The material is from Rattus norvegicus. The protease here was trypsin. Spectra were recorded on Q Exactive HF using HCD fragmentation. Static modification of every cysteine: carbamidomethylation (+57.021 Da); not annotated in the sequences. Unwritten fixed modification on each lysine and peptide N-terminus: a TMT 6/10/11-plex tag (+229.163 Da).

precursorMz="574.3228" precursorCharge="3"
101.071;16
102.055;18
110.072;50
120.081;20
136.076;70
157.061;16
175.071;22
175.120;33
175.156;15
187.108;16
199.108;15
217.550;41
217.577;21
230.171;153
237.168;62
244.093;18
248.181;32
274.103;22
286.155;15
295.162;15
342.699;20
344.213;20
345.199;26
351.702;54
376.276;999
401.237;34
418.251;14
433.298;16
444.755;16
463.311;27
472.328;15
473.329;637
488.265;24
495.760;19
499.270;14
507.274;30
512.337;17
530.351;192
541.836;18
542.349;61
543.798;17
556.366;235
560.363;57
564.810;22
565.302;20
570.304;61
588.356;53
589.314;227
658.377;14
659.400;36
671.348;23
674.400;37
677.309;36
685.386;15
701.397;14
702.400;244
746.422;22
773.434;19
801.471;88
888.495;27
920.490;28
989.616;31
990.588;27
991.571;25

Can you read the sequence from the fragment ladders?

The precursor has m/z 574.3228 and charge 3+, which gives a neutral mass of 1719.947 Da.

y-ion ladder, read starting at the C-terminus, from H2O plus a proton (19.018):
y1 376.276: +357.258 = K(+229.16)
y2 473.329: +97.053 = P
y3 588.356: +115.027 = D
y4 659.400: +71.044 = A
y5 746.422: +87.022 = S
y7 920.490: +174.068 = a mass that would fit S + S
Beyond the last y ion, up to the whole peptide (MH+): 800.46 = a gap, left open

From a start of one proton (1.007), the b ions read from the N-terminal end:
b 488.265: +487.258 = a mass that would fit E + E, after taking off the terminal +229.16
b 589.314: +101.049 = T
b 702.400: +113.086 = L/I
b 801.471: +99.071 = V
b 888.495: +87.024 = S

Across the two ladders, b 888.495 to the complement of y 746.422: 87.04 = S

That gives <gap 487.258>TLVSSSADPK; these steps do not settle the rest. Leu and Ile weigh the same, so both are written L.

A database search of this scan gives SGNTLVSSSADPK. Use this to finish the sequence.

[TMT6plex]-SGN weighs 487.259, for the gap of 487.258.
The whole peptide comes to 1719.941 Da, against 1719.947 measured.

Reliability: secure, 99%
Peak assignments:
157.061 int(SS-H2O)
175.071 int(SS)
187.108 int(VS)
230.171 intact tag
237.168 y2^2
274.103 int(SAD)
376.276 y1
401.237 int(TLVS)
473.329 y2
488.265 b3
588.356 y3
589.314 b4
659.400 y4
674.400 a5
702.400 b5
746.422 y5
801.471 b6
888.495 b7
920.490 y7